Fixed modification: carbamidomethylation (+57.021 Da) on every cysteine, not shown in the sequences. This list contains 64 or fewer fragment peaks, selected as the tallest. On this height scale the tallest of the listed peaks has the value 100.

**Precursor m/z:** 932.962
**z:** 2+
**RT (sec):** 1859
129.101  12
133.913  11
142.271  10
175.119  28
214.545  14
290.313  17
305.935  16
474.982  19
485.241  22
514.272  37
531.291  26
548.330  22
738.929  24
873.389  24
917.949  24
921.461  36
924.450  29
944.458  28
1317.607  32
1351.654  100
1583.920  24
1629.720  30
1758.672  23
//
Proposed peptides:
  SGGGVRPGFEGGQMPLYR - low
Precursor neutral mass: 1863.909 Da
Annotation: 175.119 (y1) | 921.461 (y8) | 1351.654 (y12) | 514.272 (b6) | 944.458 (b10) | 1317.607 (b14) | 531.291 (y4-NH3) | 924.450 (parent-NH3^2)

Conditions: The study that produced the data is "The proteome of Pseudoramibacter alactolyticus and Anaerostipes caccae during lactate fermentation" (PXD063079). Species listed for the study: Anaerostipes caccae and Pseudoramibacter alactolyticus. Mid-exponential cell pellets lysed by bead beating in deoxycholate/B-PER, TCA precipitation, reduction/alkylation, trypsin digestion, C18 tip cleanup; label-free nanoLC-MS/MS on Q Exactive, C18, positive mode, Top10 DDA. Recorded for this sample: material: cells; time: mid-exponential phase. Protease: trypsin. These are HCD spectra acquired on Q Exactive.